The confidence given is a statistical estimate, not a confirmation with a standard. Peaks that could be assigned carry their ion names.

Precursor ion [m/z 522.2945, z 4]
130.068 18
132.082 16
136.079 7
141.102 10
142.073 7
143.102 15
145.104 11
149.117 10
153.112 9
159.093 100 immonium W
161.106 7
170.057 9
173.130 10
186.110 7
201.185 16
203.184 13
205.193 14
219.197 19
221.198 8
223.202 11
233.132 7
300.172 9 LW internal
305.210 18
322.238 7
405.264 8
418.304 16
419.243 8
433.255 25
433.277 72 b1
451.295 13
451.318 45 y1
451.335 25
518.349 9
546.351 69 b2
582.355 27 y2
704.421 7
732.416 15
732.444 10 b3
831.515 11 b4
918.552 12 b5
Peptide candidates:
* [+304.2054]-QLWVSLGETWMK[+304.2054]: 99%
Matched intensity: 49%
Protein match: SH3 domain-containing protein (EPS8, A0ABI7Z1D7)
Position in protein: 505-516
Taxon: Felis catus

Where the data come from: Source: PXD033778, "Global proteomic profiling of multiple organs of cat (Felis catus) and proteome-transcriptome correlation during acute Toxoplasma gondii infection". Origin (species): Felis catus. Sample details: time: 7 days post-infection. For digestion, trypsin was used. The mass spectrometer used for acquisition was TripleTOF 5600.